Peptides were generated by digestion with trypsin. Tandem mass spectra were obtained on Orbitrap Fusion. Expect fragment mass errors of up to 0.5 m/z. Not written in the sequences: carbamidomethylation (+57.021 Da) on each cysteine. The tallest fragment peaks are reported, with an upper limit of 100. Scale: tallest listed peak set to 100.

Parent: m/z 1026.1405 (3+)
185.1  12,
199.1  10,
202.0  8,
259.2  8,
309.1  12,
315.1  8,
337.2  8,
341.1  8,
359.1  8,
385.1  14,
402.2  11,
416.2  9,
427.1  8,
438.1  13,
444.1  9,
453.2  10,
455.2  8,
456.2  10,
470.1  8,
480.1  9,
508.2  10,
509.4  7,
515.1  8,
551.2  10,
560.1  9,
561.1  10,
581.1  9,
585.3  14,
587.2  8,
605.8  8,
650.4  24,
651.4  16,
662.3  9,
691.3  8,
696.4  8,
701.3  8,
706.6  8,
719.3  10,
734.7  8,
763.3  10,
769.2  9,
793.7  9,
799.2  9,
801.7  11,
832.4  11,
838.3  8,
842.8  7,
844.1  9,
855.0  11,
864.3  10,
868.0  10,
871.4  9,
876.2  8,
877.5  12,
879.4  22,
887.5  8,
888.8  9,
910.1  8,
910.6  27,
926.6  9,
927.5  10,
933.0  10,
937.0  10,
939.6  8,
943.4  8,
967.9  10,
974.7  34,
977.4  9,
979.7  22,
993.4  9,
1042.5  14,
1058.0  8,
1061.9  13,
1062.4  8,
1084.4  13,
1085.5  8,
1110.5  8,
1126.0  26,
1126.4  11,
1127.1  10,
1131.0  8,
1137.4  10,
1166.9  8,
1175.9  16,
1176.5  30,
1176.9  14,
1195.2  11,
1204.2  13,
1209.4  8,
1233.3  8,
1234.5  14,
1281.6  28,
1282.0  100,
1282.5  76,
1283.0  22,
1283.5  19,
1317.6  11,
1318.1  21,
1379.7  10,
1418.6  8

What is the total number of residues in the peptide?
Length: 26 residues.

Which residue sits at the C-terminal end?
R, arginine.

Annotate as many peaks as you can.
y5 (650.4); y7 (864.3); y8 (993.4); y10 (1209.4); y18^2 (1126.0); y19^2 (1175.9); y20^2 (1233.3); y21^2 (1282.0); b3 (315.1); b4 (444.1); b5 (515.1); b14^2 (799.2); y2-NH3 (259.2); a9 or y15-H2O^2 (927.5); b10 or b18^2 (1042.5)

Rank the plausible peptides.
LSNEAPDVESYDIYRDTDEVDQVFTR [99%]

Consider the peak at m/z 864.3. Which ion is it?
Peak m/z 864.3 -> y7: the last 7 residues (VDQVFTR), charge 1+.

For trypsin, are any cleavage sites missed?
missed=1; after R15.

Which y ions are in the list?
y5, y7, y8, y10, y18, y19, y20 and y21.

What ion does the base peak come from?
For m/z 1282.0, the assignment is y21^2: the last 21 residues (PDVESYDIYRDTDEVDQVFTR), charge 2+.